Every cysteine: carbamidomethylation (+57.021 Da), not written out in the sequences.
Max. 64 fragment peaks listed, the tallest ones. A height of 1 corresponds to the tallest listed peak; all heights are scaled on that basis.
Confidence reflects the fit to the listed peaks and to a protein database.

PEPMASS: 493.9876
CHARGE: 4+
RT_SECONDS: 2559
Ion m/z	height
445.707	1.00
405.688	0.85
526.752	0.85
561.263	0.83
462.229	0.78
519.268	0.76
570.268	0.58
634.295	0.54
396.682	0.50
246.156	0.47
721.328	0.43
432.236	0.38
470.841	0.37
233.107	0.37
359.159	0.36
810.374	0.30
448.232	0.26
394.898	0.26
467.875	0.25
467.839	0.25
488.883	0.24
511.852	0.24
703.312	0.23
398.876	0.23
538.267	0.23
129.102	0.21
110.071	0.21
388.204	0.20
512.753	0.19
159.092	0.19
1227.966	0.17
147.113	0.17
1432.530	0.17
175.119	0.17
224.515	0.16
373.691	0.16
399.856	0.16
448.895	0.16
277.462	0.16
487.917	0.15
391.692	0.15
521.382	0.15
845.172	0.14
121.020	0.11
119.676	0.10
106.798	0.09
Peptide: RGPM(ox)HSQLESLSDSWAR
ID confidence: 0.99
Other possibilities: nothing close
Modified residues: oxidation on M4
Chemical formula: C82H129N27O28S
Calculated monoisotopic mass: 1971.9221 Da
Precursor mass error: -0.4 ppm
Share of listed intensity explained: 54%
Cleavages seen: 10 of 16
From protein: Probable E3 ubiquitin-protein ligase HERC1 (HERC1, Q15751)
Precursor neutral mass: 1971.921 Da
Order not shown by the fragments: R1-Q7
Annotated peaks:
y1: 175.119
y2: 246.156
y3: 432.236
y4: 519.268
y5: 634.295
y6: 721.328
b7: 810.374
b7++: 405.688
b8++: 462.229
b9++: 526.752
b10++: 570.268
y6-H2O: 703.312
b7-H2O++: 396.682
b10-H2O++: 561.263
imm. H: 110.071
imm. W: 159.092

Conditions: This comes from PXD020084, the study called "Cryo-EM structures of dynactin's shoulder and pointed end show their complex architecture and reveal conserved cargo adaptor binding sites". The material is from Homo sapiens. The sample: run type: fraction series; material: purified dynactin complex from brain; treatment: BS3 crosslinking; dose: 1.5 mM BS3; time: 2 hours crosslinking at 4 °C; extract: strong cation exchange crosslink enrichment; fraction: SCX fractions 22-23. The sample was digested using trypsin. The data come from Orbitrap Fusion Lumos.